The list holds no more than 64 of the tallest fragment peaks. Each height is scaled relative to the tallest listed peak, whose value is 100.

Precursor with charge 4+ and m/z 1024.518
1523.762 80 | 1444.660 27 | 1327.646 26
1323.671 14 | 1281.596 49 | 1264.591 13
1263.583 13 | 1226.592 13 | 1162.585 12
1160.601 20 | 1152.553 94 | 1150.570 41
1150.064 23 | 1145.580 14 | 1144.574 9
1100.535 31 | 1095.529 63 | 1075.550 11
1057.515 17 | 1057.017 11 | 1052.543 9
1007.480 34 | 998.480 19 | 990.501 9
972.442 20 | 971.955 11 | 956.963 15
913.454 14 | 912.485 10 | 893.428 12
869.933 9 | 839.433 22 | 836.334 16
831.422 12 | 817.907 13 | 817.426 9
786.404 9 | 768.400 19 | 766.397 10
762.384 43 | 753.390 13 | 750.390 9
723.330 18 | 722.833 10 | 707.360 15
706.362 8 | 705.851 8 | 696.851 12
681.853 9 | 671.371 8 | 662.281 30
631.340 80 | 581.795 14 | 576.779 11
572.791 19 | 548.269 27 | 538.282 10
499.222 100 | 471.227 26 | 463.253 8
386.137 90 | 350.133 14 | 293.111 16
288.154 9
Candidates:
1. TFPSVRQSSGLYSLSSVVSVTSSSQPVTC(+71.04)NVAHPATNTK (confidence 90%)
Modifications: propionamide on C29 | Bonds covered: 19 of 38 | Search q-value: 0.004 | Neutral mass: 4094.043 Da | Stretches of unproven order: T1-S9, G10-L11, S15-V17, S24-V27, N30-V31, P34-A35, T36-K39
Identified fragments:
1523.762 80 (b14) | 1444.660 27 (?) | 1327.646 26 (y12)
1323.671 14 (b12) | 1281.596 49 (?) | 1264.591 13 (?)
1263.583 13 (?) | 1226.592 13 (y11) | 1162.585 12 (?)
1160.601 20 (b11) | 1152.553 94 (?) | 1150.570 41 (y22(2+) 13C)
1150.064 23 (y22(2+)) | 1145.580 14 (?) | 1144.574 9 (?)
1100.535 31 (y21(2+)) | 1095.529 63 (?) | 1075.550 11 (?)
1057.515 17 (y20(2+) 13C) | 1057.017 11 (y20(2+)) | 1052.543 9 (y10)
1007.480 34 (y19(2+)) | 998.480 19 (y19-H2O(2+)) | 990.501 9 (b9)
972.442 20 (?) | 971.955 11 (?) | 956.963 15 (y18(2+))
913.454 14 (y17(2+)) | 912.485 10 (?) | 893.428 12 (?)
869.933 9 (y16(2+)) | 839.433 22 (y8) | 836.334 16 (?)
831.422 12 (?) | 817.907 13 (y15-NH3(2+)) | 817.426 9 (?)
786.404 9 (?) | 768.400 19 (y7) | 766.397 10 (?)
762.384 43 (b14(2+)) | 753.390 13 (b14-H2O(2+)) | 750.390 9 (y7-H2O)
723.330 18 (?) | 722.833 10 (?) | 707.360 15 (?)
706.362 8 (?) | 705.851 8 (b13(2+)) | 696.851 12 (b13-H2O(2+))
681.853 9 (?) | 671.371 8 (?) | 662.281 30 (?)
631.340 80 (y6) | 581.795 14 (?) | 576.779 11 (?)
572.791 19 (?) | 548.269 27 (?) | 538.282 10 (?)
499.222 100 (?) | 471.227 26 (?) | 463.253 8 (y4)
386.137 90 (?) | 350.133 14 (?) | 293.111 16 (?)
288.154 9 (internal-SLS)

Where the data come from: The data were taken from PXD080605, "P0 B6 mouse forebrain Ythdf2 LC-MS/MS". The biological source of the sample is Mus musculus. Proteins were digested with trypsin. Spectra were recorded on Q Exactive Plus using HCD fragmentation.